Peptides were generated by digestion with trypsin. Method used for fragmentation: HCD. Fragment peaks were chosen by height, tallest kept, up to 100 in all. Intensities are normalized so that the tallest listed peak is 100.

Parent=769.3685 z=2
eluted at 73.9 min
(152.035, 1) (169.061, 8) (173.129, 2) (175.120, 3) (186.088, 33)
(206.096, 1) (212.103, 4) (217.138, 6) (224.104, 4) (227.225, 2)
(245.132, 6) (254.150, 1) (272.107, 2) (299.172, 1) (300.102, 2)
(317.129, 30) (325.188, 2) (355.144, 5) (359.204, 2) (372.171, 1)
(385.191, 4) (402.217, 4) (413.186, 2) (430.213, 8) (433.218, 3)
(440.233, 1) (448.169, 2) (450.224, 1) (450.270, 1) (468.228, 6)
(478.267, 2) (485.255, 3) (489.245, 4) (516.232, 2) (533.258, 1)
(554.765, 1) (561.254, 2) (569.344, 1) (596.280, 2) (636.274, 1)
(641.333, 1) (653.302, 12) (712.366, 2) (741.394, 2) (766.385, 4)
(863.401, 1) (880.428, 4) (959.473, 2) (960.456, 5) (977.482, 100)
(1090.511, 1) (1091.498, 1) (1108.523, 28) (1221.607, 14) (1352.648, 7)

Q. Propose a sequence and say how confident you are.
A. GQMLMPNIGYGSNR (near certain)

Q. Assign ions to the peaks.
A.
| m/z | ion |
|---|---|
| 169.061 | b2-17 |
| 175.120 | y1 |
| 186.088 | b2 |
| 212.103 | internal PN |
| 217.138 | internal ML-28 |
| 245.132 | internal ML |
| 300.102 | b3-17 |
| 317.129 | b3 |
| 325.188 | internal PNI |
| 402.217 | a4 |
| 413.186 | b4-17 |
| 430.213 | b4 |
| 433.218 | y4 |
| 489.245 | y9^2+ |
| 533.258 | a5 |
| 554.765 | y10^2+ |
| 561.254 | b5 |
| 596.280 | y5 |
| 636.274 | y6-17 |
| 653.302 | y6 |
| 766.385 | y7 |
| 863.401 | y8-17 |
| 880.428 | y8 |
| 959.473 | y9-18 |
| 960.456 | y9-17 |
| 977.482 | y9 |
| 1090.511 | y10-18 |
| 1091.498 | y10-17 |
| 1108.523 | y10 |
| 1221.607 | y11 |
| 1352.648 | y12 |

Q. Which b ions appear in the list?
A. b2, b3, b4 and b5.

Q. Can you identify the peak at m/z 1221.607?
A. m/z 1221.607 is y11: the last 11 residues (LMPNIGYGSNR), charge 1+.